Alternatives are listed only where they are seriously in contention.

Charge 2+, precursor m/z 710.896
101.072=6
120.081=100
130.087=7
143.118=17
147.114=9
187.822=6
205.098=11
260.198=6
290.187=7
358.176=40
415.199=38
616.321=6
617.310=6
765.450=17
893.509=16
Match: (-17.03)-QVFGIQSFSLAIK
Confidence in the match: firm, 99%
Modifications: cyclisation to pyroglutamate on the N-terminus; Elemental formula: C68H105N15O18; Intensity explained: 86%; Cleavages seen: 6 of 12; From protein: Probable tRNA sulfurtransferase (thiI, O34595); Neutral mass: 1419.777 Da
Peak assignments:
* 120.081 = immonium F
* 358.176 = b3
* 415.199 = b4
* 765.450 = y7
* 893.509 = y8
* 205.098 = int. FG
* 147.114 = y1
* 130.087 = y1-NH3
* 260.198 = y2
* 101.072 = immonium Q

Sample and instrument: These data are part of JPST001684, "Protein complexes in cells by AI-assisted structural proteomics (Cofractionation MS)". Derived from Bacillus subtilis subsp. subtilis str. 168. Recorded for this sample: strain: 168. The proteins underwent trypsin digestion. Measured on Q Exactive.